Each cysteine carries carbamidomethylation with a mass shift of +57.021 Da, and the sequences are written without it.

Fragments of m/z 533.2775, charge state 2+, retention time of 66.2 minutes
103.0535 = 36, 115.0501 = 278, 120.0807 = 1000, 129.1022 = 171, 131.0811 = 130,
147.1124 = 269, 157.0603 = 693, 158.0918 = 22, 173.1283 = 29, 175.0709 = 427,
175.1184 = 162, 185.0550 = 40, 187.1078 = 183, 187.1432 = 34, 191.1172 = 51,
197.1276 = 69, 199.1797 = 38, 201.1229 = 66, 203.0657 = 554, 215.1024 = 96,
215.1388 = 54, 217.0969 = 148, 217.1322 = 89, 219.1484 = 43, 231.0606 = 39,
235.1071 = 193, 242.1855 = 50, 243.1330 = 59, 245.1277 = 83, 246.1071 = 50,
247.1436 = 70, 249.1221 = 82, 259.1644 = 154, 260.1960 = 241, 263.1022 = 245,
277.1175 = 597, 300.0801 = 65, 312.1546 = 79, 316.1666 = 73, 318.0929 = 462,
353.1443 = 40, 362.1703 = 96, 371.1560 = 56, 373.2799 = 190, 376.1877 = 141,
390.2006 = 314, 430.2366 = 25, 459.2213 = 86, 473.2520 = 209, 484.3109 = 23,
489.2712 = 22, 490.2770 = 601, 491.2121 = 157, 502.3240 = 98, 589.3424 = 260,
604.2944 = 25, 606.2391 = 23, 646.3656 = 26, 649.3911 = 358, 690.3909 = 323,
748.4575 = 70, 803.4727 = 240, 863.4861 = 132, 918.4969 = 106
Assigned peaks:
147.1124  y1
260.1960  y2
373.2799  y3
502.3240  y4
649.3911  y5
748.4575  y6
863.4861  y7
203.0657  b2
318.0929  b3
129.1022  y1-H2O
242.1855  y2-H2O
484.3109  y4-H2O
185.0550  b2-H2O
300.0801  b3-H2O
175.0709  a2
362.1703  int(DVF)
376.1877  int(VFE)
390.2006  int(FEL)
489.2712  int(VFEL)
491.2121  int(DVFE)
120.0807  immonium F
Top candidate: SDDVFELLK
Probability correct: 99%
Formula: C48H76N10O17 | Theoretical neutral mass: 1064.5390 Da | Error: +1.4 ppm | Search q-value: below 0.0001 | Neutral mass: 1064.540 Da

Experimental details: Experimental condition: material: cell pellet. The sample was digested using trypsin. Instrument | Q Exactive.